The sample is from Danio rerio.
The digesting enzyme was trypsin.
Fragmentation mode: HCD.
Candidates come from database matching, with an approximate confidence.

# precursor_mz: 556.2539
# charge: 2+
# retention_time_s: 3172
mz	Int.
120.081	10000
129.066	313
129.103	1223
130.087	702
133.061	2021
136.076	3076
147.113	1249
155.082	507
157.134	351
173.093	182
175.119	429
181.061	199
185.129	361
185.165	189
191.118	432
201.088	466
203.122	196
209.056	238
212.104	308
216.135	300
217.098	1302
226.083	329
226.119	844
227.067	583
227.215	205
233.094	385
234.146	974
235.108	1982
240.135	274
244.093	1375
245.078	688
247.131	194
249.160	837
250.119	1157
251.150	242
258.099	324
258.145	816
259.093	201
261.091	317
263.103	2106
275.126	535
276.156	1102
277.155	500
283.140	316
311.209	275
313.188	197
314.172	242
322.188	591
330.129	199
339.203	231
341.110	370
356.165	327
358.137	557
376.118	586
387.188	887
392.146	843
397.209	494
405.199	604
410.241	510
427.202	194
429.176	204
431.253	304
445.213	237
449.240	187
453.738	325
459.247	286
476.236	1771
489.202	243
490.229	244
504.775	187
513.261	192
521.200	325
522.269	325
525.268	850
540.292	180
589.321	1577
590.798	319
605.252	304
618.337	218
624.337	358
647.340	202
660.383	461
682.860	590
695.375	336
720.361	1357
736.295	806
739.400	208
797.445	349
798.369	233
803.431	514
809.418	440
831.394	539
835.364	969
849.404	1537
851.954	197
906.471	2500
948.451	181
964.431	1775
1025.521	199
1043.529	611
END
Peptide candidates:
  FDQ[+0.9840]MLAEEK - 99%
Chemical formula: C48H74N10O18S | Intensity explained: 49% | Backbone bonds with an ion: 8 of 8 | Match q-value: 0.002
Peak identities: y1 (147.113), y2 (276.156), y3 (405.199), y4 (476.236), y5 (589.321), y6 (720.361), y7 (849.404), y8 (964.431), b2 (263.103), b3 (392.146), y1-H2O (129.103), y1-NH3 (130.087), y2-H2O (258.145), y3-H2O (387.188), y7-H2O (831.394), a2 (235.108), int. LA-CO (157.134), int. AE-CO (173.093), int. LA (185.129), int. AE (201.088), int. Q[+0.9840]M-CO (233.094), int. DQ[+0.9840] (245.078), int. EE (259.093), int. Q[+0.9840]M (261.091), int. LAE (314.172), int. AEE (330.129), int. DQ[+0.9840]M (376.118), int. Q[+0.9840]MLA (445.213), int. DQ[+0.9840]ML (489.202), Imm-F (120.081)